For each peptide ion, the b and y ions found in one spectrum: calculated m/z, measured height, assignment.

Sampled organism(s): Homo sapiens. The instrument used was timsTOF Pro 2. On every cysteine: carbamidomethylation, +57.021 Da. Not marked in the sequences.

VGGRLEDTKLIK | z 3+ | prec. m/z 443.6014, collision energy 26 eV
242.156	6	b5^2+
251.192	8	y4^2+
260.197	5	y2
301.715	11	y5^2+
359.229	4	y6^2+
370.220	6	b4
373.281	10	y3
414.714	8	b8^2+
478.762	7	b9^2+
483.304	3	b5
501.376	5	y4
535.304	10	b10^2+
558.343	4	y9^2+
586.854	17	y10^2+
591.846	8	b11^2+
602.424	7	y5
612.346	6	b6
615.364	100	y11^2+
717.451	9	y6
727.373	24	b7
828.421	6	b8
846.493	3	y7
956.516	3	b9
959.577	5	y8
1069.600	4	b10

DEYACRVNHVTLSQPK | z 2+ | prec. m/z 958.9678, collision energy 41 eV
572.340	83	y5
673.388	23	y6
1008.420	100	b8
1345.595	48	b11
1673.770	54	b14

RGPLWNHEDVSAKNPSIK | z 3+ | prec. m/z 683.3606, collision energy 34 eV
431.228	100	b7^2+
444.282	76	y4
558.325	79	y5
602.797	87	b10^2+
662.846	75	y12^2+
724.389	45	b6
802.900	97	b14^2+
844.489	47	y8
851.426	43	b15^2+
894.942	63	b16^2+
951.484	80	b17^2+
1058.584	55	y10
1105.517	84	b9
1187.627	36	y11

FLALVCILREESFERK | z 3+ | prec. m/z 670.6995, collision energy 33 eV
332.197	24	b3
540.775	76	y8^2+
666.357	70	y5
672.871	82	b11^2+
733.875	100	y11^2+
783.409	91	y12^2+
839.951	73	y13^2+
875.469	73	y14^2+
932.011	44	y15^2+

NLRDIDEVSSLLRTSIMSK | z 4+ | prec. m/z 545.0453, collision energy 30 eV
228.134	15	b2
234.145	9	y2
364.190	16	b6^2+
365.185	16	y3
384.235	14	b3
411.729	17	y7^2+
468.271	21	y8^2+
499.262	21	b4
521.762	8	b9^2+
524.813	14	y9^2+
565.301	6	y5
568.329	44	y10^2+
611.845	100	y11^2+
612.346	74	b5
661.379	34	y12^2+
666.349	7	y6
725.900	10	y13^2+
727.373	16	b6
756.412	11	b13^2+
783.414	15	y14^2+
806.936	13	b14^2+
822.450	7	y7
839.956	18	y15^2+
850.452	13	b15^2+
856.416	47	b7
935.534	8	y8
955.484	8	b8
972.515	7	b17^2+
1042.516	3	b9
1048.618	10	y9
1135.650	12	y10
1222.682	10	y11

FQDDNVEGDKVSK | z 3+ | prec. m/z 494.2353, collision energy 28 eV
234.145	63	y2
276.134	100	b2
317.182	63	y6^2+
333.213	25	y3
391.161	90	b3
461.308	19	y4
488.259	42	y9^2+
545.772	47	y10^2+
576.335	34	y5
603.286	46	y11^2+
620.231	28	b5
624.281	67	b11^2+
633.357	82	y6
667.315	66	y12^2+
719.299	12	b6
762.399	68	y7
861.468	30	y8
975.511	26	y9
1205.564	27	y11

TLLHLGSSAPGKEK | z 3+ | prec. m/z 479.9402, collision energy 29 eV
276.155	28	y2
279.666	59	y5^2+
315.184	36	y6^2+
402.217	38	y8^2+
404.250	29	y3
430.727	71	y9^2+
461.272	54	y4
465.282	18	b4
487.269	40	y10^2+
555.799	37	y11^2+
558.325	100	y5
629.362	37	y6
635.388	46	b6
646.354	25	b13^2+
716.394	12	y7
722.420	34	b7
803.426	24	y8
809.452	28	b8
860.447	50	y9
880.489	29	b9
973.531	43	y10

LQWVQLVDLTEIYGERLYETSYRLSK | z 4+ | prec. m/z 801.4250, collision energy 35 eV
242.150	60	b2
753.425	63	y6
801.418	100	y13^2+
882.949	71	y14^2+
939.491	61	y15^2+
1110.589	40	b18^2+
1259.663	79	y10
1544.807	15	y12

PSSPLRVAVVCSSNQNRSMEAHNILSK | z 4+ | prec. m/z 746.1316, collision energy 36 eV
234.145	77	y2
272.124	75	b3
404.737	71	b8^2+
454.272	66	b9^2+
460.313	97	y4
503.806	60	b10^2+
574.356	62	y5
583.821	72	b11^2+
711.415	36	y6
737.430	38	b7
764.388	55	y13^2+
808.468	54	b8
864.926	100	y15^2+
907.536	21	b9
908.442	95	y16^2+
911.495	54	y8
988.457	99	y17^2+
1006.604	71	b10
1036.012	58	b19^2+
1037.991	58	y18^2+
1100.534	51	b20^2+
1136.052	72	b21^2+
1285.668	36	y11
1355.697	52	y24^2+